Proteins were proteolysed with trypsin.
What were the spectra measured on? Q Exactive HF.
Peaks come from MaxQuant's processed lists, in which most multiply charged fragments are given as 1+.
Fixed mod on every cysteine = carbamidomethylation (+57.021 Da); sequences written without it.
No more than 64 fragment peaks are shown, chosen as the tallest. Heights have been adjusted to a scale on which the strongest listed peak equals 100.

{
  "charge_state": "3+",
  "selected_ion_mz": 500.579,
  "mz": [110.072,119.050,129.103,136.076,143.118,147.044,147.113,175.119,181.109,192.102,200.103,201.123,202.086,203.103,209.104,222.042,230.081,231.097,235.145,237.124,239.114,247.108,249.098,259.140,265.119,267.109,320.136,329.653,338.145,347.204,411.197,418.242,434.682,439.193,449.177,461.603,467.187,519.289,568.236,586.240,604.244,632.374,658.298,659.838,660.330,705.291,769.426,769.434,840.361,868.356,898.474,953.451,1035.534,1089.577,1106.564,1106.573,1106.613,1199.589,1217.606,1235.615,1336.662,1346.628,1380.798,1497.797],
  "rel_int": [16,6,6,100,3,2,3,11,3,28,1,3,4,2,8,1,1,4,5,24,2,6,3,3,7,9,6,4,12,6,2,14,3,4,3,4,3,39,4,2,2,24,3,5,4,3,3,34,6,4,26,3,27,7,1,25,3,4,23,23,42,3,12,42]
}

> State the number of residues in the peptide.
13 residues in total.

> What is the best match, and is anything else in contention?
YTEAHEHLTAATR [firm, 99%]

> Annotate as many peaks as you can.
mz,ion
175.12,y1
347.20,y3
418.24,y4
519.29,y5
632.37,y6
769.43,y7
898.47,y8
1035.53,y9
1106.57,y10
1235.62,y11
1336.66,y12
265.12,b2
868.36,b7
434.68,b7++
259.14,y2-NH3
1217.61,y11-H2O
247.11,b2-H2O
237.12,a2
840.36,a7
181.11,int AH-CO
203.10,int TE-CO
209.10,int AH
231.10,int TE
239.11,int HE-CO
249.10,int HE-H2O
267.11,int HE
320.14,int EAH-H2O
338.15,int EAH
439.19,int TEAH
467.19,int EAHE
110.07,immonium H
136.08,immonium Y

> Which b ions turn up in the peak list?
b2 and b7.

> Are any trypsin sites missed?
None.

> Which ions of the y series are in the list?
y1, y3, y4, y5, y6, y7, y8, y9, y10, y11 and y12.